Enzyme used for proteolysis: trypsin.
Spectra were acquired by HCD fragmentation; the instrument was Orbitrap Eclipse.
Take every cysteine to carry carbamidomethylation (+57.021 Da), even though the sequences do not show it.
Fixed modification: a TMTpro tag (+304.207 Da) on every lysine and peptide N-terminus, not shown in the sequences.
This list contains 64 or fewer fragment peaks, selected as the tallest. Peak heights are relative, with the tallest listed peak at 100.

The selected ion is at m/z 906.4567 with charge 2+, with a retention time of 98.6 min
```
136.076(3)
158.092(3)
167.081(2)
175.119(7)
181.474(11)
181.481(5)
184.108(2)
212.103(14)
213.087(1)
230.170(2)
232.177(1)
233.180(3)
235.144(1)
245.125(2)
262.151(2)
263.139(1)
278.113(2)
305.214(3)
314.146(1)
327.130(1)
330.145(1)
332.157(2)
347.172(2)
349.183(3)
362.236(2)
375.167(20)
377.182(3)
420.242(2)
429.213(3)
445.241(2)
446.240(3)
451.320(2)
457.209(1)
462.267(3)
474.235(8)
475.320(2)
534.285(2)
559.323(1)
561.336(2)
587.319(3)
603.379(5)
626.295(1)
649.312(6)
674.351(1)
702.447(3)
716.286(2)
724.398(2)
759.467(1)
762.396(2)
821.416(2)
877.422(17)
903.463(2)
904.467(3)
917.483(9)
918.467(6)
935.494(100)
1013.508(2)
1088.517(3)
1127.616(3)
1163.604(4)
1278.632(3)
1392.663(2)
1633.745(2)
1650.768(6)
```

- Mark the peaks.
  175.119	y1
262.151	y2
349.183	y3
462.267	y4
561.336	y5
724.398	y6
935.494	y8
1163.604	y10
1278.632	y11
362.236	b1
534.285	b3
649.312	b4
762.396	b5
877.422	b6
1088.517	b8
158.092	y1-NH3
245.125	y2-NH3
332.157	y3-NH3
445.241	y4-NH3
821.416	y7-NH3
917.483	y8-H2O
918.467	y8-NH3
184.108	internal PN-CO
212.103	internal PN
213.087	internal DP
235.144	internal YV-CO
263.139	internal YV
278.113	internal NY
327.130	internal DPN
375.167	internal PNY
377.182	internal NYV
474.235	internal PNYV
587.319	internal PNYVL
674.351	internal PNYVLS
136.076	immonium Y
305.214	tag ion

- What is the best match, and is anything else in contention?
    GGDDLDPNYVLSSR (prob. 99%)

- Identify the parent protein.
  Creatine kinase B-type (CKB, P12277, Homo sapiens), residues 117 to 130 (not unique: other genes encoding it, 3).

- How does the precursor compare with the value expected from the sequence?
  We calculate m/z 906.4584, so the error is -1.8 ppm.